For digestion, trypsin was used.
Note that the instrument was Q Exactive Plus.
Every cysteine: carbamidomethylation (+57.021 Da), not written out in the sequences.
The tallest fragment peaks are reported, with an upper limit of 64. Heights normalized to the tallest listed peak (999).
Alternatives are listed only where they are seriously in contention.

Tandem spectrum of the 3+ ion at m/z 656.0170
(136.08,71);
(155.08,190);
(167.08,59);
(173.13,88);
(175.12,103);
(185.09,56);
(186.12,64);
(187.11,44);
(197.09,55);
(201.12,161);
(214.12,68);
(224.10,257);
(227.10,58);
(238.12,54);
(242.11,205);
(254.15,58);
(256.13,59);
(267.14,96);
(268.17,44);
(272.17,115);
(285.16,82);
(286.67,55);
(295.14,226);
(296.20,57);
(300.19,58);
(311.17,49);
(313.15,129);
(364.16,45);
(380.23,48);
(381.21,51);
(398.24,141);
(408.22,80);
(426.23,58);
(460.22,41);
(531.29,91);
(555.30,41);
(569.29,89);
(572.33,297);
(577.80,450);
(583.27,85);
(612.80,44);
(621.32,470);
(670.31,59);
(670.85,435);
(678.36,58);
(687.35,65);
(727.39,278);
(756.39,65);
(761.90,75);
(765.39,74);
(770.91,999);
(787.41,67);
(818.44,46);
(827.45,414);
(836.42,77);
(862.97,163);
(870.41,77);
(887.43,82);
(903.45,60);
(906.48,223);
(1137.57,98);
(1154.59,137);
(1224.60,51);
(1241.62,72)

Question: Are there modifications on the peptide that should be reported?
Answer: The answer is no.

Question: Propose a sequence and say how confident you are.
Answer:
  GPSALSLVSPGIAEDSGRPR	firm, 99%

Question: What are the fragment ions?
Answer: 175.12 (y1); 272.17 (y2); 572.33 (y5); 286.67 (y5++); 687.35 (y6); 887.43 (y8); 1154.59 (y11); 577.80 (y11++); 1241.62 (y12); 621.32 (y12++); 670.85 (y13++); 727.39 (y14++); 770.91 (y15++); 827.45 (y16++); 862.97 (y17++); 906.48 (y18++); 155.08 (b2); 242.11 (b3); 313.15 (b4); 426.23 (b5); 555.30 (y5-NH3); 870.41 (y8-NH3); 1137.57 (y11-NH3); 569.29 (y11-NH3++); 1224.60 (y12-NH3); 612.80 (y12-NH3++); 761.90 (y15-H2O++); 818.44 (y16-H2O++); 224.10 (b3-H2O); 295.14 (b4-H2O); 408.22 (b5-H2O); 214.12 (a3); 285.16 (a4); 398.24 (a5); 167.08 (internal PS-H2O); 173.13 (internal LS-CO); 185.09 (internal PS); 187.11 (internal VS); 201.12 (internal LS); 238.12 (internal PSA-H2O); 256.13 (internal PSA); 268.17 (internal PGI); 300.19 (internal SLV); 583.27 (internal PGIAED)